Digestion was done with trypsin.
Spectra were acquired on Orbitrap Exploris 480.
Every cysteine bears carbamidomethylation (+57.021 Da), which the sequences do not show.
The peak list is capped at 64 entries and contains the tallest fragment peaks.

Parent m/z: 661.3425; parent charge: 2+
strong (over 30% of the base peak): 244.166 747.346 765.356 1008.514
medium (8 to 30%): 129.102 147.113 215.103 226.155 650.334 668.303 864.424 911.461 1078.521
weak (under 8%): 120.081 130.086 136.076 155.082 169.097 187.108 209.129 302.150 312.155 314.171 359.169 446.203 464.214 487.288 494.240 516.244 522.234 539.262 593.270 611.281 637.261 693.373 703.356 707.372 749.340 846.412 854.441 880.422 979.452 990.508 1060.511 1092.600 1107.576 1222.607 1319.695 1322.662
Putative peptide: VDVPGFGYKDPK (confident)
Molecular formula: C62H92N14O18 | Calculated monoisotopic mass: 1320.6714 Da | Precursor error: -0.7 ppm | Intensity explained: 64% | Cleavages seen: 9 of 11 | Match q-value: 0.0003 | Neutral mass: 1320.670 Da
Annotated peaks:
1008.51 y9
244.17 y2
1078.52 b10
215.10 b2
911.46 y8
650.33 internal PGFGYK
129.10 y1-H2O
226.16 y2-H2O
147.11 y1
522.23 internal PGFGY
707.37 y6
464.21 internal GYKD
1107.58 y10
187.11 a2
854.44 y7
990.51 y9-H2O
314.17 b3
1060.51 b10-H2O
155.08 internal PG
1222.61 y11
487.29 y4
130.09 y1-NH3
359.17 internal PGFG
302.15 internal PGF
312.16 internal DVP
120.08 immonium F
136.08 immonium Y